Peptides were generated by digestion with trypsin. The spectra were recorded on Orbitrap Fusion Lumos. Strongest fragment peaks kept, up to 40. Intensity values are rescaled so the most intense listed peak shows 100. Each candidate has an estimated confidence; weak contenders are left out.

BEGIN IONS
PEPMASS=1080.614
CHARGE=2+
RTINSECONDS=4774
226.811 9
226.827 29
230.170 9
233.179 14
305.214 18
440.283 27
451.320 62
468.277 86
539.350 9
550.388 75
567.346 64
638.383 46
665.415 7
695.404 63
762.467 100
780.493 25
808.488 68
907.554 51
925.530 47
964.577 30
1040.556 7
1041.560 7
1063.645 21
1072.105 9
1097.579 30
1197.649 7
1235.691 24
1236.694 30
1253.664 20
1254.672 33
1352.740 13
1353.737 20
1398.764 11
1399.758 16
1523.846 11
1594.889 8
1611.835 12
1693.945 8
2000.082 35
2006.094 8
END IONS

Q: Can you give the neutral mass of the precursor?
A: With 1.00728 as the proton mass, (m/z − 1.00728) × 2 = 2159.213 Da.

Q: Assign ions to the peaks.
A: y1 at 451.320 | y2 at 550.388 | y3 at 665.415 | y4 at 762.467 | y5 at 925.530 | y6 at 1040.556 | y7 at 1097.579 | y9 at 1253.664 | y10 at 1352.740 | b1 at 468.277 | b2 at 567.346 | b3 at 638.383 | b4 at 695.404 | b5 at 808.488 | b6 at 907.554 | b7 at 964.577 | b8 at 1063.645 | b10 at 1235.691 | b11 at 1398.764 | a1 at 440.283 | a2 at 539.350 | a5 at 780.493 | p-NH3++ at 1072.105 | tag ion at 305.214 | y6 isotope at 1041.560 | b10 isotope at 1236.694 | y10 isotope at 1353.737 | b11 isotope at 1399.758

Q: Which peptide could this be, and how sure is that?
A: [TMTpro]-YVAGIVGVGDYPDVK[TMTpro], probability 0.99

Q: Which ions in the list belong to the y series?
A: y1, y2, y3, y4, y5, y6, y7, y9 and y10.